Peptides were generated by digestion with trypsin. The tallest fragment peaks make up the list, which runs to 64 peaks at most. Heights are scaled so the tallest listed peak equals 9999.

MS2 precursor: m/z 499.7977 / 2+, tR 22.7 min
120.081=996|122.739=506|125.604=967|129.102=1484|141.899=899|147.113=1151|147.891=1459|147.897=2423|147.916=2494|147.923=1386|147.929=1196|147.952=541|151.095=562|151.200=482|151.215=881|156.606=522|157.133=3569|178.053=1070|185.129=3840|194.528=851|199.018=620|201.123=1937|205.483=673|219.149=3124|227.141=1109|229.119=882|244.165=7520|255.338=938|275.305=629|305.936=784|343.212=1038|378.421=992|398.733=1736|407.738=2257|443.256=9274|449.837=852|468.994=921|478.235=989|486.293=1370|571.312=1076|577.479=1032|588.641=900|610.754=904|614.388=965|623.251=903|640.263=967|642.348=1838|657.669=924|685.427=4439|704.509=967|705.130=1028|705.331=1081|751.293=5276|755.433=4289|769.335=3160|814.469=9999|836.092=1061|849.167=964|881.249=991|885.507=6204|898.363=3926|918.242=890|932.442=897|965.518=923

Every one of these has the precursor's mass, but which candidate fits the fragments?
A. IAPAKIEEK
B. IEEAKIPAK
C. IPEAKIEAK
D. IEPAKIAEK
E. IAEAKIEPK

IAEAKIEPK, labeled E. Looking at matched b and y ions, we get 6 for A, 4 for B, 3 for C, 3 for D and 12 for E.

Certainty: almost certain
Marked peaks: y(1)-H2O (129.102); y(1) (147.113); a(2) (157.133); b(2) (185.129); y(2)-NH3 (227.141); y(2) (244.165); y(6)²⁺ (343.212); y(7)-H2O²⁺ (398.733); y(7)²⁺ (407.738); y(8)²⁺ (443.256); y(4) (486.293); y(5) (614.388); y(6) (685.427); b(7) (755.433); y(7) (814.469); y(8) (885.507)